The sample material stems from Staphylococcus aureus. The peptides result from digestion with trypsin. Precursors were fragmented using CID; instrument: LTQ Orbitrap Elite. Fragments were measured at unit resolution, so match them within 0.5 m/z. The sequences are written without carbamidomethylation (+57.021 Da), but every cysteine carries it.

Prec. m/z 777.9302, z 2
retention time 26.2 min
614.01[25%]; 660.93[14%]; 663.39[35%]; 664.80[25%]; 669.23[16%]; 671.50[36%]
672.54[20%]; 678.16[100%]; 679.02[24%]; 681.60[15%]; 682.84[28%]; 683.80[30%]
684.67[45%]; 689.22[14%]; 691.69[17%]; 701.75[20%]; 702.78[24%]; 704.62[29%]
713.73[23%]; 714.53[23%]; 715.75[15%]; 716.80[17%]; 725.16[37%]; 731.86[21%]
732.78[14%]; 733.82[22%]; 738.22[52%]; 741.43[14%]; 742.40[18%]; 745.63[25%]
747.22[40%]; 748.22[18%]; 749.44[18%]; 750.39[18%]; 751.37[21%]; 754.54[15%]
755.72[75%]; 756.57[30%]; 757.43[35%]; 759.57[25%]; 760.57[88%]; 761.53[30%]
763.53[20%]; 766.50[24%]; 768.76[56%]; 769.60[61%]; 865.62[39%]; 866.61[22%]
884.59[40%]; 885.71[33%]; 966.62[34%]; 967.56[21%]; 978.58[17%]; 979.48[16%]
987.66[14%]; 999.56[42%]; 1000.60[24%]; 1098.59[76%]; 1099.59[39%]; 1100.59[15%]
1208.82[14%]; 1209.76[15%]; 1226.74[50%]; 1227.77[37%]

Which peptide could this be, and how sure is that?
TVKKVDEAYNFLK (confident, 99%)

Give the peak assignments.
{"y10²⁺": 614.01, "b6": 671.50, "b6 iso1": 672.54, "y11²⁺": 678.16, "prec-H2O²⁺": 768.76, "y7": 884.59, "y8": 999.56, "y8 iso1": 1000.60, "y9": 1098.59, "y9 iso1": 1099.59, "y10": 1226.74, "y10 iso1": 1227.77}

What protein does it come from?
Small ribosomal subunit protein uS2 (rpsB, P66543), residues 46 to 58.